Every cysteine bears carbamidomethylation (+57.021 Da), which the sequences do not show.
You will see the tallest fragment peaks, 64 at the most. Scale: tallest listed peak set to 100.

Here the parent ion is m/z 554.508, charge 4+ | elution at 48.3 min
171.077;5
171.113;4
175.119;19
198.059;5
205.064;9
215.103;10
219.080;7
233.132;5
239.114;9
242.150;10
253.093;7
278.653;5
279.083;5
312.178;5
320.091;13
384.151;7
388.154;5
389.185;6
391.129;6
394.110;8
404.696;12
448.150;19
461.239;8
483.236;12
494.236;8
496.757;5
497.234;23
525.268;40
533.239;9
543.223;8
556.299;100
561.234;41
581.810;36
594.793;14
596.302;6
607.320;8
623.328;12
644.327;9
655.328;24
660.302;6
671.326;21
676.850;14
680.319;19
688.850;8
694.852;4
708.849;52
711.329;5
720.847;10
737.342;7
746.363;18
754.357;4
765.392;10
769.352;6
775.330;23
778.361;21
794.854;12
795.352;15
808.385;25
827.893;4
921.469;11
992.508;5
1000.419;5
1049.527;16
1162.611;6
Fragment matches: y1 (175.119); y2 (312.178); y4 (556.299); y4(2+) (278.653); y5 (671.326); y6 (808.385); y6(2+) (404.696); y7 (921.469); y7(2+) (461.239); y8 (992.508); y8(2+) (496.757); y9 (1049.527); y9(2+) (525.268); y10 (1162.611); y10(2+) (581.810); y11(2+) (655.328); y12(2+) (720.847); y13(2+) (778.361); y14(2+) (827.893); b2 (205.064); b3 (320.091); b4 (391.129); b5 (448.150); b6 (561.234); b7 (660.302); b8 (775.330); y11-CH4SO(2+) (623.328); y12-CH4SO(2+) (688.850); y13-CH4SO(2+) (746.363); y13-H2O(2+) (769.352); b5-CH4SO (384.151); b6-CH4SO (497.234); b6-H2O (543.223); b7-CH4SO (596.302); b8-CH4SO (711.329); a6 (533.239); GL internal (171.113); VD internal (215.103); AGL internal (242.150); HD internal (253.093); MM[Oxidation] internal (279.083); M[Oxidation]LGA internal (389.185); DMM[Oxidation] internal (394.110)
Potential peptides:
#1 M[Oxidation]GDAGLVDMM[Oxidation]LGALHDPFHR [fairly confident]
PTMs: oxidation on M1 and oxidation on M10
Chemical formula: C94H147N27O29S3
Calculated mass: 2214.0020 Da
Cleavages seen: 17 of 19
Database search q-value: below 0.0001
Protein match: Beta-ketothiolase BktB (bktB, Q0KBP1)
Position in protein: 136-155
Organism: Cupriavidus necator
Neutral mass: 2214.003 Da

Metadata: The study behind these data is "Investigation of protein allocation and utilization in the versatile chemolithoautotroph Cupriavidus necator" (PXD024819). Sampled organism(s): Cupriavidus necator H16. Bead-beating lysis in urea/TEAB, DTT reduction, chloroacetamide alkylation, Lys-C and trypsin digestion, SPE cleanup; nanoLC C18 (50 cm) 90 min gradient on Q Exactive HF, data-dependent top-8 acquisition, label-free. Sample details: strain: H16 (DSM 428); genome: GCA_000009285.2; material: whole cells; setting: chemostat steady state; medium: minimal medium, ammonium limitation (fructose carbon source); dilution rate: 0.25 per hour. Digestion protease: trypsin. The instrument was Q Exactive HF, and the fragmentation method was HCD.